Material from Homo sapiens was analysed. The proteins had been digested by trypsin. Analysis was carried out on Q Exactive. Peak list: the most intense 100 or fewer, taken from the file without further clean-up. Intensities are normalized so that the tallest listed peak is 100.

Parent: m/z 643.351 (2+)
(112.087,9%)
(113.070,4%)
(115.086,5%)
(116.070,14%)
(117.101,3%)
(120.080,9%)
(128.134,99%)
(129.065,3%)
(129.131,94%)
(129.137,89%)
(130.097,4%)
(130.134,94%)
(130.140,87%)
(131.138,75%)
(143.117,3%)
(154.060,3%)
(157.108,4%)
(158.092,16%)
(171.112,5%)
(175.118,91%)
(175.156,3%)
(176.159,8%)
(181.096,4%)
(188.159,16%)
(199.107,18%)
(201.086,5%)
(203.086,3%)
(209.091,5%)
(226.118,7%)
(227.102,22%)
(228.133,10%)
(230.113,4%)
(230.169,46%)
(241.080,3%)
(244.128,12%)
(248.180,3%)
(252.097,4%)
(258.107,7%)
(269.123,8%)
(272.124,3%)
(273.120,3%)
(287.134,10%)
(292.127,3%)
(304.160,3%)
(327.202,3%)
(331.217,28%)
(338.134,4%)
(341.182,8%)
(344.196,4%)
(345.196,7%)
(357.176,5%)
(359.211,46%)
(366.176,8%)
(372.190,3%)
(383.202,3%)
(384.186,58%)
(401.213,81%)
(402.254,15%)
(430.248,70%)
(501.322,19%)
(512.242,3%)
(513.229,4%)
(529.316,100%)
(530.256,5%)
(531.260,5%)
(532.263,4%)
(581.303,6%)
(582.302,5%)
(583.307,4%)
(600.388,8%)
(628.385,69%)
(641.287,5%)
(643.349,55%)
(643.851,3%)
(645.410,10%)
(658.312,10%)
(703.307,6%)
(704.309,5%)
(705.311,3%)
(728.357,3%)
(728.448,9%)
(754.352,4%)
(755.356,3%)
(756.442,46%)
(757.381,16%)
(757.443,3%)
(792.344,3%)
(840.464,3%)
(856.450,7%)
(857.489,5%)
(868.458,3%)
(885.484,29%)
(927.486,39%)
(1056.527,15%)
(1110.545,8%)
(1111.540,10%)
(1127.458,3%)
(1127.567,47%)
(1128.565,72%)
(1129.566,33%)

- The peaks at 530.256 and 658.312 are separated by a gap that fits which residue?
  Observed difference: 128.056. Matching residue: glutamine (Q). Residue mass: 128.059.

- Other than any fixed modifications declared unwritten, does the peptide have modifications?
  Yes, it carries a TMT 6/10/11-plex tag on the N-terminus.

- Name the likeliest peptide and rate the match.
  [TMT6plex]-EAVVQEPER
Assignment confidence: 99%
Other possibilities: nothing close

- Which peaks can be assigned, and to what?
  * 175.118 = y1
* 304.160 = y2
* 401.213 = y3
* 530.256 = y4
* 658.312 = y5
* 757.381 = y6
* 856.450 = y7
* 927.486 = y8
* 359.211 = b1
* 430.248 = b2
* 529.316 = b3
* 628.385 = b4
* 756.442 = b5
* 885.484 = b6
* 157.108 = y1-H2O
* 158.092 = y1-NH3
* 287.134 = y2-NH3
* 383.202 = y3-H2O
* 384.186 = y3-NH3
* 512.242 = y4-H2O
* 513.229 = y4-NH3
* 641.287 = y5-NH3
* 868.458 = b6-NH3
* 331.217 = a1
* 402.254 = a2
* 501.322 = a3
* 600.388 = a4
* 728.448 = a5
* 857.489 = a6
* 643.349 = p²⁺
* 143.117 = internal AV-CO
* 171.112 = internal AV
* 199.107 = internal EP-CO
* 209.091 = internal EP-H2O
* 227.102 = internal EP
* 228.133 = internal VQ
* 230.113 = internal QE-CO
* 258.107 = internal QE
* 327.202 = internal VVQ
* 357.176 = internal VQE
* 112.087 = imm. R-NH3
* 230.169 = intact tag
* 128.134 = reporter
* 129.131 = reporter
* 129.137 = reporter
* 130.134 = reporter
* 130.140 = reporter
* 131.138 = reporter
* 643.851 = p²⁺ iso1
* 757.443 = b5 iso1

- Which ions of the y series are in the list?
  y1, y2, y3, y4, y5, y6, y7 and y8.

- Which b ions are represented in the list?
  b1, b2, b3, b4, b5 and b6.

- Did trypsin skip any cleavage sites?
  Missed cleavages: none.